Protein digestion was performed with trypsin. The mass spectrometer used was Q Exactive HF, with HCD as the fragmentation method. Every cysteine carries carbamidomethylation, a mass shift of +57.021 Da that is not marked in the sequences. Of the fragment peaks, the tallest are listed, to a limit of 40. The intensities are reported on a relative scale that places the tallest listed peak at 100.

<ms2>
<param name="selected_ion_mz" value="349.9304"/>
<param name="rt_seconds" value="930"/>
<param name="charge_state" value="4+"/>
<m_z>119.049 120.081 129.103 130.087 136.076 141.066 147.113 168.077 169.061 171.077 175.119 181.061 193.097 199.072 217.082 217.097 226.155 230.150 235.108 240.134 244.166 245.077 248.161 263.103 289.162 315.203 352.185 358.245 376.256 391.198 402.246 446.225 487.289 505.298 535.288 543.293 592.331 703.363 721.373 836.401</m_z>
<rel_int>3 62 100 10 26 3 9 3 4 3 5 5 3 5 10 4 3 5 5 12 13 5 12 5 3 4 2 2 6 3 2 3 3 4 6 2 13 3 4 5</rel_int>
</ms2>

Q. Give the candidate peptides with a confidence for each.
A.
#1 EGVKFDESEKTK	99%

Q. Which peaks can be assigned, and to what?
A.
imm F: 120.081
y1-H2O: 129.103
y1-NH3: 130.087
y1: 147.113
b2-H2O: 169.061
y2-H2O: 230.150
y2: 248.161
y6-H2O(2+): 352.185
y3-H2O: 358.245
y3: 376.256
int KFD: 391.198
int SEKT: 446.225
y4-H2O: 487.289
y4: 505.298
b5-H2O: 543.293
y5: 592.331
y6-H2O: 703.363
y6: 721.373
y7: 836.401